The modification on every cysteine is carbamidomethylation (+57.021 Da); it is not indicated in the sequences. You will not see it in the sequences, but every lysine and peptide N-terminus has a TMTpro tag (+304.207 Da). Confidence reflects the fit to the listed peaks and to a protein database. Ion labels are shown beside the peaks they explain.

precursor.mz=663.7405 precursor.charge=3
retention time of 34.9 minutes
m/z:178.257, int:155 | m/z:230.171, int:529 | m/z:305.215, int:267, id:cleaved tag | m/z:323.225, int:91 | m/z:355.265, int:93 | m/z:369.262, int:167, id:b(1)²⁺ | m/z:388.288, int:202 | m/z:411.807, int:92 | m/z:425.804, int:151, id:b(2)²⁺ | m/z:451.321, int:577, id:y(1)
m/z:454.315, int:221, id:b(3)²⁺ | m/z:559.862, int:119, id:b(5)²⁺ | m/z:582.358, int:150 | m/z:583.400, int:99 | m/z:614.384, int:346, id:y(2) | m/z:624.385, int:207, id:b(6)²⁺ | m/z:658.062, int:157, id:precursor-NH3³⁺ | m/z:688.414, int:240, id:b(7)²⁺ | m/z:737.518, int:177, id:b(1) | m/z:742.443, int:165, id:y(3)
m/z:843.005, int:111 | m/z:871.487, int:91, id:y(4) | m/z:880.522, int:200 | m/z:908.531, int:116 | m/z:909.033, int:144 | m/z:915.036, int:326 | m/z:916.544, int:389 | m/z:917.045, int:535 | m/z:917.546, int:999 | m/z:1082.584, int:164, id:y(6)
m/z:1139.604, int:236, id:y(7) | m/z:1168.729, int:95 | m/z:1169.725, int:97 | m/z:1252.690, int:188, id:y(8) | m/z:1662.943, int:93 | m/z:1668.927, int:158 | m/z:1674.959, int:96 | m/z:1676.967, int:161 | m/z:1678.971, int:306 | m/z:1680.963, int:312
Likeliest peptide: KLGPNEQYK (almost certain)
Modifications: only the fixed ones
Formula: C72[13C]21H152N16[15N]6O24
Calculated mass: 1988.1876 Da
Mass error: +6.0 ppm
Intensity explained: 38%
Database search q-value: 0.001
Protein: Cytochrome c oxidase subunit NDUFA4 (Ndufa4, Q62425)
Organism: Mus musculus
Peptide ends: one end was not made by the enzyme
Residues the ladder does not order: P4-N5

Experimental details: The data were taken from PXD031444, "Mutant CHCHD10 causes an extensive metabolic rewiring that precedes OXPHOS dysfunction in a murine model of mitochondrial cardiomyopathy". The material is from Mus musculus. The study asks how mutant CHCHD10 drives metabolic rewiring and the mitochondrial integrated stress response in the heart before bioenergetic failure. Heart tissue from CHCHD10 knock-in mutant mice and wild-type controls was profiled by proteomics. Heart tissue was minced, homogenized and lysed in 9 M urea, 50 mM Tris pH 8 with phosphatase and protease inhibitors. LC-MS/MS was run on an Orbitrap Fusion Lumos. Experimental condition: material: heart. The proteins underwent trypsin digestion. Acquisition details: instrument Orbitrap Fusion Lumos, fragmentation HCD.